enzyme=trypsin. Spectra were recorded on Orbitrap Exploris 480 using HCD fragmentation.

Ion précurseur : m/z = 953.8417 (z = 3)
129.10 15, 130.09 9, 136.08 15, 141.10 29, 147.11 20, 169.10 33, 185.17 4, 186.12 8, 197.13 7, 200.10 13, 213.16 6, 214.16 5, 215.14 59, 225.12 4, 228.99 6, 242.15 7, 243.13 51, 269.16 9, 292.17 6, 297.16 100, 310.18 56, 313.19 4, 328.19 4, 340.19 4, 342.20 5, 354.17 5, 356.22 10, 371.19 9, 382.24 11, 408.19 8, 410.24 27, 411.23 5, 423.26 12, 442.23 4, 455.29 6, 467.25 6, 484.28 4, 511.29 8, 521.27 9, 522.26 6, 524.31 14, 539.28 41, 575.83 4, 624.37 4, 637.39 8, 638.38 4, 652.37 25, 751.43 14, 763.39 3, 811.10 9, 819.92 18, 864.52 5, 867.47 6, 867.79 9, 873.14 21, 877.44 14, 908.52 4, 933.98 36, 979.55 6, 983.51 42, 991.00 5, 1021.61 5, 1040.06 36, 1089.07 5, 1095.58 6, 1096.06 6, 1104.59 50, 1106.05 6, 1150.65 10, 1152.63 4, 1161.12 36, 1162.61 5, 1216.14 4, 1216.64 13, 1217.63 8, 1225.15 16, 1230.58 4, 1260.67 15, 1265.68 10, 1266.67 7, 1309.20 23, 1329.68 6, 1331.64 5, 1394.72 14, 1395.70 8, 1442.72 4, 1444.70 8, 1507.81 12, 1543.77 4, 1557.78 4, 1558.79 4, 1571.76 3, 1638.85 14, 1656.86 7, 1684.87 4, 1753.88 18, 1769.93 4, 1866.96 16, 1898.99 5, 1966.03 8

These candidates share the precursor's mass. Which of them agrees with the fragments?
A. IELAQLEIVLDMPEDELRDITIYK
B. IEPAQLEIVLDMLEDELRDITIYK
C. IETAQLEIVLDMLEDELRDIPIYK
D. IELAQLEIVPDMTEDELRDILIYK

The peptide is IEPAQLEIVLDMLEDELRDITIYK (B).

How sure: 0.99
Annotated peaks: 129.10 [y1-H2O]; 130.09 [y1-NH3]; 136.08 [imm(Y)]; 141.10 [int. PA-CO]; 147.11 [y1]; 169.10 [int. PA]; 185.17 [int. IV-CO]; 200.10 [int. AQ]; 213.16 [int. IV]; 214.16 [int. QL-CO]; 215.14 [a2]; 225.12 [b2-H2O]; 242.15 [int. QL]; 243.13 [b2]; 292.17 [y2-H2O]; 297.16 [int. PAQ]; 310.18 [y2]; 313.19 [int. AQL]; 328.19 [int. VLD]; 340.19 [b3]; 342.20 [int. EIV]; 356.22 [int. LEI]; 371.19 [int. QLE]; 410.24 [int. PAQL]; 423.26 [y3]; 442.23 [int. AQLE]; 455.29 [int. LEIV]; 484.28 [int. QLEI]; 511.29 [a5]; 521.27 [b5-H2O]; 522.26 [b5-NH3]; 524.31 [y4]; 539.28 [b5]; 575.83 [y9²⁺]; 624.37 [a6]; 637.39 [y5]; 652.37 [b6]; 763.39 [b7-H2O]; 819.92 [y13²⁺]; 873.14 [y22³⁺]; 877.44 [y14²⁺]; 908.52 [y7]; 933.98 [y15²⁺]; 983.51 [y16²⁺]; 1021.61 [y8]; 1040.06 [y17²⁺]; 1095.58 [y18-H2O²⁺]; 1096.06 [y18-NH3²⁺]; 1104.59 [y18²⁺]; 1150.65 [y9]; 1161.12 [y19²⁺]; 1216.14 [y20-H2O²⁺]; 1216.64 [y20-NH3²⁺]; 1225.15 [y20²⁺]; 1260.67 [y21²⁺]; 1265.68 [y10]; 1266.67 [b22-H2O²⁺]; 1309.20 [y22²⁺]; 1394.72 [y11]; 1507.81 [y12]; 1638.85 [y13]; 1753.88 [y14]; 1866.96 [y15]; 1966.03 [y16]